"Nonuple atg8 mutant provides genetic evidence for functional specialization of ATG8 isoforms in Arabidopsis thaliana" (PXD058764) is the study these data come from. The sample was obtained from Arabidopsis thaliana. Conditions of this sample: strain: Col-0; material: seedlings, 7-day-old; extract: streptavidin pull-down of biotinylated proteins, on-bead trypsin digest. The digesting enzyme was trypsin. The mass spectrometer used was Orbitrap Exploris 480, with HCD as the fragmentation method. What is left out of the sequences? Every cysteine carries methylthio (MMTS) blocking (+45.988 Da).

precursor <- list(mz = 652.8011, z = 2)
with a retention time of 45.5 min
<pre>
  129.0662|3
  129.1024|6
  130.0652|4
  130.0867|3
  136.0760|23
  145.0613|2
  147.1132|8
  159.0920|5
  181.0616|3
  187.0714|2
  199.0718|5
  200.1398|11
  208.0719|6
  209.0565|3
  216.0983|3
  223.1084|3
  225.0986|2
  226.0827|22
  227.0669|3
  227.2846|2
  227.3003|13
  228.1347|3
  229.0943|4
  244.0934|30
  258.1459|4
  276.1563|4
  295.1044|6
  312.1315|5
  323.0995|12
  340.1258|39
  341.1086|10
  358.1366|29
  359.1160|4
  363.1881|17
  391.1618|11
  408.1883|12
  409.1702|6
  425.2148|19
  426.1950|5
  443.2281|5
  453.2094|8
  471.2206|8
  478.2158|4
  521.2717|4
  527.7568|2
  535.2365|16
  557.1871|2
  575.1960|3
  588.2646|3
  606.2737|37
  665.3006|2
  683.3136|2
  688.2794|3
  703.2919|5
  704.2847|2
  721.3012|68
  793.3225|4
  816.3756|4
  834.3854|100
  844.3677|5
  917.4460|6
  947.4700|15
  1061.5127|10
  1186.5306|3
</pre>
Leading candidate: ENNIIDAGDSEK (99%)
Intensity explained: 72%; Precursor neutral mass: 1303.588 Da; Order not fixed by the main ion series: E1-N2
What each peak is: y1+ (147.1132) | y2+ (276.1563) | y3+ (363.1881) | y4+ (478.2158) | y5+ (535.2365) | y6+ (606.2737) | y7+ (721.3012) | y8+ (834.3854) | y9+ (947.4700) | y10+ (1061.5127) | b2+ (244.0934) | b3+ (358.1366) | b4+ (471.2206) | y1-H2O+ (129.1024) | y1-NH3+ (130.0867) | y2-H2O+ (258.1459) | y6-H2O+ (588.2646) | y7-H2O+ (703.2919) | y8-H2O+ (816.3756) | b2-H2O+ (226.0827) | b2-NH3+ (227.0669) | b3-H2O+ (340.1258) | b3-NH3+ (341.1086) | b4-H2O+ (453.2094) | a2+ (216.0983) | a4+ (443.2281) | internal AG (129.0662) | internal DA (187.0714) | internal NI-CO (200.1398) | internal NI (228.1347) | internal NN (229.0943)